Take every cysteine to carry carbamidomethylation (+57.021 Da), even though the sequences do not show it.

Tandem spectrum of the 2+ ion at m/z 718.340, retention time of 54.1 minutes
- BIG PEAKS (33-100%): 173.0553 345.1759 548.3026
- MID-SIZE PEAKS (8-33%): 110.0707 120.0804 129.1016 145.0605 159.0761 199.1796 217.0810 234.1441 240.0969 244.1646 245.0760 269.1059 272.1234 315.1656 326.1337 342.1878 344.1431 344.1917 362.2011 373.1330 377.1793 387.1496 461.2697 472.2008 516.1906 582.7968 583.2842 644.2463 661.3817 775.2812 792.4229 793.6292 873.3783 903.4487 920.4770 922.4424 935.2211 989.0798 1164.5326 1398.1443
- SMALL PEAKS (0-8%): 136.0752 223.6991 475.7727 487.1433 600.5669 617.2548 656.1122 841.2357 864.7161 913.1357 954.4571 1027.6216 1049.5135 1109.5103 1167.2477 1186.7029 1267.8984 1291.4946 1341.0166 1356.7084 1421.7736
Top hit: [Carbamyl]-EVDEQMLSVQSK (0.99)
Mods: carbamylation on the N-terminus; Share of listed intensity explained: 62%; Cleavages seen: 10 of 11; Source protein: Tubulin beta-4A chain (TUBB4A, P04350); Location: 325-336; Organism: Homo sapiens; Stretches of unproven order: S11-K12
Explained peaks: 129.10 -> y1-H2O, 145.06 -> a1, 173.06 -> b1, 217.08 -> int. DE-CO, 234.14 -> y2, 245.08 -> int. DE, 272.12 -> b2, 315.17 -> int. SVQ, 326.13 -> int. VDE-H2O, 344.14 -> int. VDE, 344.19 -> y3-H2O, 345.18 -> y3-NH3, 362.20 -> y3, 373.13 -> int. DEQ, 387.15 -> b3, 461.27 -> y4, 472.20 -> int. VDEQ, 516.19 -> b4, 548.30 -> y5, 644.25 -> b5, 661.38 -> y6, 775.28 -> b6, 792.42 -> y7, 903.45 -> y8-NH3, 920.48 -> y8, 1049.51 -> y9, 1164.53 -> y10

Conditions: The sample originates from Homo sapiens. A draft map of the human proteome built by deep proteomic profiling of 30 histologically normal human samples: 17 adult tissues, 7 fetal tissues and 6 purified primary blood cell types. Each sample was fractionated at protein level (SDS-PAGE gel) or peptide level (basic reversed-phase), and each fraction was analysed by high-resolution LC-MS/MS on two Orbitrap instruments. Sample details: clinical group: histologically normal; time: adult; material: spinal cord; extract: basic reversed-phase peptide fractionation; method: basic reversed-phase fractionation, LTQ Orbitrap Elite; fraction: 19. The proteins were cleaved with trypsin. Fragmentation technique: HCD.